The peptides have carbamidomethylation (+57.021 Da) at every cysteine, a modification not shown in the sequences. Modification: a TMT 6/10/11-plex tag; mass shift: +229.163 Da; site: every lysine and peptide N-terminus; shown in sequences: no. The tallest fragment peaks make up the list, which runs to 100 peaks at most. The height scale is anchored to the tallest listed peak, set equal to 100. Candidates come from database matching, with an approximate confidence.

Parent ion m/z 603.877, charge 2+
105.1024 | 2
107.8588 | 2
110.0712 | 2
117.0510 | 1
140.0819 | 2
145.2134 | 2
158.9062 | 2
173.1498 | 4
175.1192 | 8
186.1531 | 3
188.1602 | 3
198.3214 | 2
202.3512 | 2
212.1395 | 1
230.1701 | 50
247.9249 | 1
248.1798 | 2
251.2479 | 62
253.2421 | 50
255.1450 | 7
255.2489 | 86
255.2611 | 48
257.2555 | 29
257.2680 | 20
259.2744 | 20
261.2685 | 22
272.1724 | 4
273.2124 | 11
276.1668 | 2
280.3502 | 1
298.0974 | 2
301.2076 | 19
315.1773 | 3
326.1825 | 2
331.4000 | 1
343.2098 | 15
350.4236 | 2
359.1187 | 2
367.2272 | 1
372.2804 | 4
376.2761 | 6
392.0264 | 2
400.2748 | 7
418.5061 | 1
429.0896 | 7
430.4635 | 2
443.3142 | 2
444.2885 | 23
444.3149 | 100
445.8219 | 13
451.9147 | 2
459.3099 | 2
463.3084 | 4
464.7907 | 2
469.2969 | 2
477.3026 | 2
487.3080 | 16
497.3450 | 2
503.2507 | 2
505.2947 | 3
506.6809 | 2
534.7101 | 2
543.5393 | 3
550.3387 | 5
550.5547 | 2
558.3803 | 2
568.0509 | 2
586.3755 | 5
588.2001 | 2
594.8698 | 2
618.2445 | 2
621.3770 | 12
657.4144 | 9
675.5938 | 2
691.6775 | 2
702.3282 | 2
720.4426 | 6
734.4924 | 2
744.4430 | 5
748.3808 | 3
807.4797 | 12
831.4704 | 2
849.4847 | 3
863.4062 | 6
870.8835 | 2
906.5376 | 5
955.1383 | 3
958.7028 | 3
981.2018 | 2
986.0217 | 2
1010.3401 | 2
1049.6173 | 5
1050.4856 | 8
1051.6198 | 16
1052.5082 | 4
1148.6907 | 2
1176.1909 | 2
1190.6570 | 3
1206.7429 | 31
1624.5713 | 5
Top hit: AVSVASSK, 0.99
Mods: only the fixed ones
Chemical formula: C47[13C]8H97N11[15N]2O16
Matched intensity: 25%
Bond coverage: 7 of 7
Protein: Sialic acid acetylesterase (A0A3Q2DCX3)
Protein's organism: Cyprinodon variegatus
Order not fixed by the main ion series: none
Fragment assignments: intact tag at 230.1701; a1 at 273.2124; b1 at 301.2076; a2 at 372.2804; y1 at 376.2761; b2 at 400.2748; a3 at 459.3099; y2 at 463.3084; b3-H2O at 469.2969; b3 at 487.3080; y3 at 550.3387; a4 at 558.3803; b4 at 586.3755; prec-H2O^2 at 594.8698; y4 at 621.3770; b5 at 657.4144; y5 at 720.4426; b6 at 744.4430; y6 at 807.4797; b7 at 831.4704; y7 at 906.5376; prec at 1206.7429

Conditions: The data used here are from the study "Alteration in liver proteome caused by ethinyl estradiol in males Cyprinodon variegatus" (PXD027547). The sample was taken from Cyprinodon variegatus. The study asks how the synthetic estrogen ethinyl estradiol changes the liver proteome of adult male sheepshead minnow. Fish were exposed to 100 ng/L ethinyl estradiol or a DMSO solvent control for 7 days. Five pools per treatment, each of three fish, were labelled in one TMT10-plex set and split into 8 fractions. Protease: trypsin. Acquired on LTQ Orbitrap Elite.